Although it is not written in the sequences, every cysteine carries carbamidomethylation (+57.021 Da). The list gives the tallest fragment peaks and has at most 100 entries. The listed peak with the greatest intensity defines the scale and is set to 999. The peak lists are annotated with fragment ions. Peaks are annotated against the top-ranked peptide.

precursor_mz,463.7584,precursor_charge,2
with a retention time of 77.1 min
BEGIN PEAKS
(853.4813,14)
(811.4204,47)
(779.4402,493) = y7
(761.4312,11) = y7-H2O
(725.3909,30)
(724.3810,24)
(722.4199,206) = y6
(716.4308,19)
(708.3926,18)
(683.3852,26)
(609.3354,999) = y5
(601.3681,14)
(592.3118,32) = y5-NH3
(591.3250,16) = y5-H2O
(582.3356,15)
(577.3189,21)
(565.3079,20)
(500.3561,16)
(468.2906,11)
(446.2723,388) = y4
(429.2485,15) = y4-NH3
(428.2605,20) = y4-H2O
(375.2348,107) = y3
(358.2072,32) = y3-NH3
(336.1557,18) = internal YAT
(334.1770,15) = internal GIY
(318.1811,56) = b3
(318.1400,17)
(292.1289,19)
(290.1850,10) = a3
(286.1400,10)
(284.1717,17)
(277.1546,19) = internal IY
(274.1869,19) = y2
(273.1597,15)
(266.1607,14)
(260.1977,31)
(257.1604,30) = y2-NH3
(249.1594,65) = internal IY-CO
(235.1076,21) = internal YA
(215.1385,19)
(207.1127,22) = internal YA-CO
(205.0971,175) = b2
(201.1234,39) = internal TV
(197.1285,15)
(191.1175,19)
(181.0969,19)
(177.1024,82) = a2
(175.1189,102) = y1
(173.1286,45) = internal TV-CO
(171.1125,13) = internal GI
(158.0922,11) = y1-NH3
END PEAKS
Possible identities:
* FGIYATVR: 0.99
Mods: none | Chemical formula: C44H67N11O11 | Calculated mass: 925.5022 Da | Backbone bonds with an ion: 7 of 7 | Protein: Small ribosomal subunit protein uS9 (rpsI, O67723) | Protein positions: 78-85 | Observed mass: 925.502 Da | Stretches of unproven order: none

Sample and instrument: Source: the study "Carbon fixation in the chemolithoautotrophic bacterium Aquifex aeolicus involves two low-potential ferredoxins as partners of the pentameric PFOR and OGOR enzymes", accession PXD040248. Sampled organism(s): Aquifex aeolicus. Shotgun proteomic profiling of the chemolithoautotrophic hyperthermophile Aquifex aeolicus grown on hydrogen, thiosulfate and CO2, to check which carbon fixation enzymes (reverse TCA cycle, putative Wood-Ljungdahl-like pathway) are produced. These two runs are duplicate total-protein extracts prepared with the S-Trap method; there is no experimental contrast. The sample: strain: VF5; material: cells; medium: SME mineral medium with thiosulfate under H2/CO2; time: late exponential phase; extract: total protein extract (5% SDS), S-Trap digestion. enzyme=trypsin. Instrument: Q Exactive; fragmentation: HCD.